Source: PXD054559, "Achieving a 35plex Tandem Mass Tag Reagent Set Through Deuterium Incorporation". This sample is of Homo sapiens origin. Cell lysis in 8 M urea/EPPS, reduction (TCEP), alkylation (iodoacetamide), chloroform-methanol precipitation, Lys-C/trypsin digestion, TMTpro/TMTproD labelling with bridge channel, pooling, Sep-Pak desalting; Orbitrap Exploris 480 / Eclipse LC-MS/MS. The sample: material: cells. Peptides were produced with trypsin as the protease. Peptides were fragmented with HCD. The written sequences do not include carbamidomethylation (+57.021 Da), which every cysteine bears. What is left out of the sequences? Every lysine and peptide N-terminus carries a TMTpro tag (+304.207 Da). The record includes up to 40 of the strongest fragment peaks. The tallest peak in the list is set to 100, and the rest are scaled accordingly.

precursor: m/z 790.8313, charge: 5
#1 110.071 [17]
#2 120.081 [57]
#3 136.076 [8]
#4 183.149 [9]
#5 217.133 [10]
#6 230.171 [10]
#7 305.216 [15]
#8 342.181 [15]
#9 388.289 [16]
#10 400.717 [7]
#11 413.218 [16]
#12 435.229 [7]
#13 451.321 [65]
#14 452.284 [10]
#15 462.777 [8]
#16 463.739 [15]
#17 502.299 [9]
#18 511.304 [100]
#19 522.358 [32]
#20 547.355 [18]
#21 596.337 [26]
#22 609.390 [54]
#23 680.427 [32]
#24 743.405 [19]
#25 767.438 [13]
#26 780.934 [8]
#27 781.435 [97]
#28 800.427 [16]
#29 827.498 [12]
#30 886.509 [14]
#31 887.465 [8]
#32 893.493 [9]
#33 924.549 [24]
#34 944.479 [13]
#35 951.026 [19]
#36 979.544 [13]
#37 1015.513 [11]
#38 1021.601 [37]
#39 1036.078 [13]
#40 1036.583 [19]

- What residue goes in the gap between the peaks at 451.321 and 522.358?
  Gap: 71.037 | Match: alanine (A) | Residue mass: 71.037

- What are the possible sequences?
  FSGFGSGAGGKPLEGLSNGNNITSAPPFASAK (99%)

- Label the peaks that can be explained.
    120.08 imm. F
  305.22 intact tag
  342.18 int PPF
  413.22 int APPF
  451.32 y1
  452.28 b1
  462.78 y6²⁺
  502.30 y7-H2O²⁺
  511.30 y7²⁺
  522.36 y2
  547.36 int GGK
  596.34 b3
  609.39 y3
  680.43 y4
  743.41 b4
  781.44 b11²⁺
  800.43 b5
  827.50 y5
  886.51 b13²⁺
  887.47 b6
  924.55 y6
  944.48 b7
  951.03 b14²⁺
  979.54 b15²⁺
  1015.51 b8
  1021.60 y7
  1036.08 b16²⁺
  1036.58 b16²⁺ M+1